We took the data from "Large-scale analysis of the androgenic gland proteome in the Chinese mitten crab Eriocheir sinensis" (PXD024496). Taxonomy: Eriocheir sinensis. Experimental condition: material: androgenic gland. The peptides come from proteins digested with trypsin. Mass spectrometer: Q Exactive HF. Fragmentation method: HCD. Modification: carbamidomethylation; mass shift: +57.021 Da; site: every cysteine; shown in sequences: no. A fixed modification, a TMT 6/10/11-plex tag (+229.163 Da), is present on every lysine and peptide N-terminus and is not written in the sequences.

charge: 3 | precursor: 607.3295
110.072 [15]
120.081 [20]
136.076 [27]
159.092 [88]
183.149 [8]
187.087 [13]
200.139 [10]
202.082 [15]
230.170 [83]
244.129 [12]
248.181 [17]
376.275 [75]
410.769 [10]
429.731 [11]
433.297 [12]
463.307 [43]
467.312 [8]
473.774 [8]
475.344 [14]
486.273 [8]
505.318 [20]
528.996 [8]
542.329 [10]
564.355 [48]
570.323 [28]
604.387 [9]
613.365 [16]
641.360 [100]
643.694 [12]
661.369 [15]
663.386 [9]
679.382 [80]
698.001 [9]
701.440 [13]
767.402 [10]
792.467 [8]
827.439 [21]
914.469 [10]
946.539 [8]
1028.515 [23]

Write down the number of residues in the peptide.
12 residues.

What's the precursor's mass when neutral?
1818.967 Da, the result of (m/z minus 1.00728) times 3.

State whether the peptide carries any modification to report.
Nope.

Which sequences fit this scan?
GPWAWSNIDTSK
Confidence: confident
Next best: none

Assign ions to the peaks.
imm. W (159.092); int SN (202.082); intact tag (230.170); y1 (376.275); y2 (463.307); a3 (542.329); y3 (564.355); b3 (570.323); a4 (613.365); b4 (641.360); y4-H2O (661.369); y4 (679.382); y11²⁺ (767.402); y5 (792.467); b5 (827.439); b6 (914.469); b7 (1028.515)

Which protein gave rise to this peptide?
Maltose/maltodextrin-binding periplasmic protein (malE, P0AEX9, Escherichia coli), residues 254 to 265.